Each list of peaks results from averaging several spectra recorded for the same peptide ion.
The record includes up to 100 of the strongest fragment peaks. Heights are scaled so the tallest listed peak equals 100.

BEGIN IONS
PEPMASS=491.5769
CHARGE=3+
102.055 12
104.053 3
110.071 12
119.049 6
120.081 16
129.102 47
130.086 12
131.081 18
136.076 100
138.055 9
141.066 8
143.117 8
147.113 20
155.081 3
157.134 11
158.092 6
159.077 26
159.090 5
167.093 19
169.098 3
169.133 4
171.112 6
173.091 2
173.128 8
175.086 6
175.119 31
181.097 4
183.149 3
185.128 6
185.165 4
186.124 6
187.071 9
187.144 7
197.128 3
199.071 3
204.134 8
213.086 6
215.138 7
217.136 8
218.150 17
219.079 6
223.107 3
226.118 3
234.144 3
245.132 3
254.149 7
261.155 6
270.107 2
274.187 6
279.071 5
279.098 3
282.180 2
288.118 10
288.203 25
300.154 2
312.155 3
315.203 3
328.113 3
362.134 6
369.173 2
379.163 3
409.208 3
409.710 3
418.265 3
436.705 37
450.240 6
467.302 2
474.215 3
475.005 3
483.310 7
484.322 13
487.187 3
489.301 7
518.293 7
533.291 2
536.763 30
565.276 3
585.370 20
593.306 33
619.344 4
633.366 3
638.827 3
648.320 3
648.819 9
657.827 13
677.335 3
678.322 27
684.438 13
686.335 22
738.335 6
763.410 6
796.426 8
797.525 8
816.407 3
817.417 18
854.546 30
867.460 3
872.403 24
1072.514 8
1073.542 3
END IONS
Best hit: TGELSIH(cam)C(cam)TELR [0.99]
Calculated monoisotopic mass: 1471.7089 Da
Share of listed intensity explained: 37%
Cleavages seen: 9 of 11
Order not shown by the fragments: S5-I6, T9-E10
Peak labels:
y1+ +R 175.12
y2+ +L 288.20
y4+ +TE 518.29
y5+ +C(cam) 678.32
y6+ +H(cam) 872.40
y6++ 436.71
y8+ +SI 1072.51
y8++ 536.76
y9++ +L 593.31
y10++ +E 657.83
y11++ +G 686.34
b2+ +TG 159.08
b3+ +E 288.12
y1-NH3+ 158.09
y10-H2O++ 648.82
y11-H2O++ 677.34
b2-H2O+ 141.07
b3-H2O+ 270.11
a2+ 131.08
GEL internal 300.15
Imm-E 102.06
Imm-H 110.07

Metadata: Species sampled: Escherichia coli. Peptides were fragmented with HCD.